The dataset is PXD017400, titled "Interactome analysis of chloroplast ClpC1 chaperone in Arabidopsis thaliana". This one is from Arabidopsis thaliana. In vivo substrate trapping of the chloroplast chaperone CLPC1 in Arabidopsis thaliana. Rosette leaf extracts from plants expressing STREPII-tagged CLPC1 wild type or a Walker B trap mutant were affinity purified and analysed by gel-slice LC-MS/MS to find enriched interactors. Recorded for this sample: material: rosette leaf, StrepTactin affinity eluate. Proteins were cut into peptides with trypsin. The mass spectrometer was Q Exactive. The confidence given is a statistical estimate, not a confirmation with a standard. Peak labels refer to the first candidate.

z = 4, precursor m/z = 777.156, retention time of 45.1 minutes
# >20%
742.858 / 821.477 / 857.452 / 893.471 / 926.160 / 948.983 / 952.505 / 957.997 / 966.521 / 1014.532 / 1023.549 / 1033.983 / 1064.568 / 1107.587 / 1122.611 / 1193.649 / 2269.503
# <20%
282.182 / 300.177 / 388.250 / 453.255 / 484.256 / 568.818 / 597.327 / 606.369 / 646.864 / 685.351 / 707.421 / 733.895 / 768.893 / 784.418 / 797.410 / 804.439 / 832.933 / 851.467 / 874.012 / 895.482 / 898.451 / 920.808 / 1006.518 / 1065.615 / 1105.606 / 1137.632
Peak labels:
- y(4), 606.369
- y(5) +T, 707.421
- y(6) +N, 821.477
- y(7) +M, 952.505
- y(8) +A, 1023.549
- y(9) +V, 1122.611
- y(10) +A, 1193.649
- y(10) 2+, 597.327
- y(11) 2+ +V, 646.864
- y(13) 2+ +ED, 768.893
- y(14) 2+ +G, 797.410
- y(15) 2+ +A, 832.933
- y(25) 3+, 926.160
- y(6)-NH3, 804.439
- y(8)-NH3, 1006.518
- b(8)-NH3, 893.471
- b(17)-H2O 2+, 898.451
Ranked matches:
#1 SLEPQNLKELTSTAGEDVAVAMNTFVK(+57.02)R (confidence 0.35)